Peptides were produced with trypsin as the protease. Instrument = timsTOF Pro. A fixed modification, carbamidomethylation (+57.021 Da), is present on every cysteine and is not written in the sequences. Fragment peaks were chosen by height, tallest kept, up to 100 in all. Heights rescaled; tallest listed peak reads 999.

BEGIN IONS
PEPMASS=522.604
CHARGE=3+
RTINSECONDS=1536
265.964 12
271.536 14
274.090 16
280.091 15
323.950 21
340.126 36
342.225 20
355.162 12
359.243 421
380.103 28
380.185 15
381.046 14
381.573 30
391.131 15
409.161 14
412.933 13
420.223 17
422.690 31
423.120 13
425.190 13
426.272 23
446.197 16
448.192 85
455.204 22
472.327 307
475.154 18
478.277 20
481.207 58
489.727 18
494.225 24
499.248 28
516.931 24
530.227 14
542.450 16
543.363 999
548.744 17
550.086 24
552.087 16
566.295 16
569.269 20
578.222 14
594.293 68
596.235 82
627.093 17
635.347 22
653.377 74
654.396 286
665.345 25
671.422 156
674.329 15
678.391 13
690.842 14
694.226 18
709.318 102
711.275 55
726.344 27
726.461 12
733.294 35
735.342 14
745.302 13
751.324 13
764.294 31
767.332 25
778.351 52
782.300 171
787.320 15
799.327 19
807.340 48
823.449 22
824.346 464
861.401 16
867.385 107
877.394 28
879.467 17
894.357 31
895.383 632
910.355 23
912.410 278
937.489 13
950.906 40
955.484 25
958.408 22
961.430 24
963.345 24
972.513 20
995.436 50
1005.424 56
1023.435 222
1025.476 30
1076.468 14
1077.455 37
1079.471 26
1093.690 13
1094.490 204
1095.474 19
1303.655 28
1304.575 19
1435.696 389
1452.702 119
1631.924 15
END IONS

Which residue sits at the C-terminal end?
Arginine (R).

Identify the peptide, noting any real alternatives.
IDDHLDDAQAIIAR
Reliability: almost certain
Lower-ranked matches: nothing close

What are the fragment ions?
{"359.24": "y3", "472.33": "y4", "543.36": "y5", "671.42": "y6", "972.51": "y9", "1452.70": "y13", "481.21": "b4", "594.29": "b5", "709.32": "b6", "355.16": "b6^2", "824.35": "b7", "895.38": "b8", "448.19": "b8^2", "1023.44": "b9", "1094.49": "b10", "654.40": "y6-NH3", "955.48": "y9-NH3", "1435.70": "y13-NH3", "1005.42": "b9-H2O", "1076.47": "b10-H2O", "1077.46": "b10-NH3", "566.30": "a5", "867.39": "a8", "516.93": "precursor-NH3^3", "426.27": "internal-QAII"}

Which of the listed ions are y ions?
y3, y4, y5, y6, y9 and y13.

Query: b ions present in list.
b4, b5, b6, b7, b8, b9 and b10.

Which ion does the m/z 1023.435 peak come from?
The ion b9 accounts for m/z 1023.435: the first 9 residues (IDDHLDDAQ), charge 1+.

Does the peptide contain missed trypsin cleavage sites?
No missed sites.